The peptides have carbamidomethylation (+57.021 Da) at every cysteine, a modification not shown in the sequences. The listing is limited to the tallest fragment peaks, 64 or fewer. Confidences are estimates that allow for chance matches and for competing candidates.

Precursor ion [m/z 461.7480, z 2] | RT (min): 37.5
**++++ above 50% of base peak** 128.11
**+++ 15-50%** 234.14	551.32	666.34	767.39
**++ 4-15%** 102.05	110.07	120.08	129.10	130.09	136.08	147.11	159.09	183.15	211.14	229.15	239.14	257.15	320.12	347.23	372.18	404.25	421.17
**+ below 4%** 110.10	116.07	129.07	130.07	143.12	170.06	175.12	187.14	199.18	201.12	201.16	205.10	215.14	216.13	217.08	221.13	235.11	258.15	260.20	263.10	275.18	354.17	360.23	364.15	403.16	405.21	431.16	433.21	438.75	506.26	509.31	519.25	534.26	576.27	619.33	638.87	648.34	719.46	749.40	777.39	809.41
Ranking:
1. (+42.01)-LTDFGLSK [70%]
2. (+42.01)-ITDFGLSK [30%]
What each peak is for the leading candidate:
m/z 147.11: y1 +K
m/z 234.14: y2 +S
m/z 347.23: y3 +L
m/z 404.25: y4 +G
m/z 551.32: y5 +F
m/z 666.34: y6 +D
m/z 767.39: y7 +T
m/z 257.15: b2 +(+42.01)-LT
m/z 372.18: b3 +D
m/z 519.25: b4 +F
m/z 129.10: y1-18
m/z 130.09: y1-17
m/z 216.13: y2-18
m/z 648.34: y6-18
m/z 239.14: b2-18
m/z 354.17: b3-18
m/z 128.11: a1
m/z 229.15: a2
m/z 201.12: internal LS
m/z 205.10: internal FG
m/z 217.08: internal TD
m/z 235.11: internal DF-28
m/z 258.15: internal GLS
m/z 263.10: internal DF
m/z 320.12: internal DFG
m/z 364.15: internal TDF
m/z 405.21: internal FGLS
m/z 421.17: internal TDFG
m/z 433.21: internal DFGL
m/z 120.08: immonium F

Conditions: The sample originates from Homo sapiens. Protease: trypsin. Dissociation method: HCD.